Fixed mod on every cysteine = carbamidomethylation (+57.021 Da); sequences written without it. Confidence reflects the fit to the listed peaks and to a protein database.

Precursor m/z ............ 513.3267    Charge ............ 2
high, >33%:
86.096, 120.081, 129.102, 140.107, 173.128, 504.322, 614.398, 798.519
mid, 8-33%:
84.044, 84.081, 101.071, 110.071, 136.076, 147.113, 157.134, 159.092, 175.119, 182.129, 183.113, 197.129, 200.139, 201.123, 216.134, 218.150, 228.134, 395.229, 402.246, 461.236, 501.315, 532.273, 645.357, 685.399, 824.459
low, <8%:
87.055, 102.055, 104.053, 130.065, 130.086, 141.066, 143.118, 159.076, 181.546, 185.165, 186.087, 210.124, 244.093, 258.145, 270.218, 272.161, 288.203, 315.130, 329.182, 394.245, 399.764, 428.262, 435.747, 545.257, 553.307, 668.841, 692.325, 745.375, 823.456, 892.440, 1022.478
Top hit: QVK(+56.03)LVNIR
Confidence in the match: 0.90
Not ruled out: none in contention
PTMs: propionylation on K3 | Formula: C46H84N14O12 | Calculated mass: 1024.6393 Da | Error: -0.5 ppm | Explained intensity: 37% | Cleavages seen: 6 of 7 | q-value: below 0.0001 | Observed mass: 1024.639 Da
Ions assigned: 84.044 (imm(Q-NH3)), 86.096 (imm(L/I)), 87.055 (imm(N)), 101.071 (a1), 175.119 (y1), 200.139 (a2), 210.124 (b2-H2O), 228.134 (b2), 288.203 (y2), 394.245 (b3-H2O), 395.229 (b3-NH3), 399.764 (y6²⁺), 402.246 (y3), 501.315 (y4), 504.322 (precursor-H2O²⁺), 614.398 (y5), 798.519 (y6)

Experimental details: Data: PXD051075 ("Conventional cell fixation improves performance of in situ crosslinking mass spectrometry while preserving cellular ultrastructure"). Organisms in this study: Escherichia coli and Homo sapiens. Sample conditions: strain: A549; material: cells; treatment: no fixation; dose: 1 mM labeling reagent; time: 30 min labeling; medium: Ham's F-12K with 10% FBS. Proteins were subjected to digestion with trypsin. MS/MS on Orbitrap Eclipse, fragmentation by HCD.